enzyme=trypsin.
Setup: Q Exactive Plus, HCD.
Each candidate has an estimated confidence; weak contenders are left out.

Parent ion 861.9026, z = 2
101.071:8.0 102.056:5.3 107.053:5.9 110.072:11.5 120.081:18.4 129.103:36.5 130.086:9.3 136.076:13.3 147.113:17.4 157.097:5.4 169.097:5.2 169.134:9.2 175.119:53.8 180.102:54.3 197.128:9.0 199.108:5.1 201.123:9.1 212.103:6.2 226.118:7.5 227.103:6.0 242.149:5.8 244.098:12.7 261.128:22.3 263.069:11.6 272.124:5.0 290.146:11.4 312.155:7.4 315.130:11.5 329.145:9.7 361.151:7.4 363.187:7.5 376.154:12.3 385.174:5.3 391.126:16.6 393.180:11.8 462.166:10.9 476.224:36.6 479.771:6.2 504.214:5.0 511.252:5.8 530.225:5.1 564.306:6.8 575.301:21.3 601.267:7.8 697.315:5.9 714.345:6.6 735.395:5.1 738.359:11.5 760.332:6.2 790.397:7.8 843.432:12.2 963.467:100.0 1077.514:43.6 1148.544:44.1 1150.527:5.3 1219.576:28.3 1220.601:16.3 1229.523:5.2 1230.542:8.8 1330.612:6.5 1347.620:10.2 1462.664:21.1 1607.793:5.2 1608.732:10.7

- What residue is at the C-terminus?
  R, arginine.

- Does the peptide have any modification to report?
  Yes. What should be reported: oxidation on M2.

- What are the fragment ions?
  101.071 -> imm. Q, 136.076 -> imm. Y, 175.119 -> y1, 197.128 -> b2-CH4SO, 212.103 -> int(NP), 226.118 -> int(PQ), 261.128 -> b2, 263.069 -> int(M[Oxidation]D), 290.146 -> y2, 312.155 -> b3-CH4SO, 315.130 -> int(DQA), 376.154 -> b3, 391.126 -> int(M[Oxidation]DQ), 462.166 -> int(M[Oxidation]DQA), 476.224 -> y3, 504.214 -> b4, 511.252 -> b5-CH4SO, 575.301 -> y4, 738.359 -> y5, 760.332 -> b7, 963.467 -> y7, 1077.514 -> y8, 1148.544 -> y9, 1219.576 -> y10, 1230.542 -> b11-NH3, 1330.612 -> y11-NH3, 1462.664 -> y12

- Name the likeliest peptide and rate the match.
  IM[Oxidation]DQAANPQYVWDR 0.99

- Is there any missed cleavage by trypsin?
  Missed sites: 0.

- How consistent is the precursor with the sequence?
  The calculated m/z is 861.8989, so the error is +4.3 ppm.

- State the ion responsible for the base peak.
  Peak at m/z 963.467, assigned y7: the last 7 residues (PQYVWDR), charge 1+.

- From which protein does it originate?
  CLIP-associating protein 1 (CLASP1, Q7Z460), residues 118 to 131.